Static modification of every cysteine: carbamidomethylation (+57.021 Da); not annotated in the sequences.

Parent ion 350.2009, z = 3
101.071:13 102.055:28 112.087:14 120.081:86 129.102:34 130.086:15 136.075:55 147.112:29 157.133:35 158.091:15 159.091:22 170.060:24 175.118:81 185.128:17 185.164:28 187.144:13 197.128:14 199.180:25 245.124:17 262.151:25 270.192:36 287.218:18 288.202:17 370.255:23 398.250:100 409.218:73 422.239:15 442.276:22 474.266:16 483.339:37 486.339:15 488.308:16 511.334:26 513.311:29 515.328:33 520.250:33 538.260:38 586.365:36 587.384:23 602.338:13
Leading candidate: RLQIEFSR, probability 0.99
Modified residues: none
Elemental formula: C46H77N15O13
Explained intensity: 53%
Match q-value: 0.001
Stretches of unproven order: R1-L2
Identified fragments: imm. Q = 101.07 | imm. E = 102.06 | imm. R-NH3 = 112.09 | imm. F = 120.08 | y1-NH3 = 158.09 | y1 = 175.12 | y2-NH3 = 245.12 | y2 = 262.15 | b2 = 270.19 | a3 = 370.26 | b3 = 398.25 | y3 = 409.22 | a4 = 483.34 | b4 = 511.33 | y4-H2O = 520.25 | y4 = 538.26

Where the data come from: Sample details: organism: Homo sapiens; material: ancient dental calculus; protein fraction: insoluble (GuHCl). Enzyme: trypsin.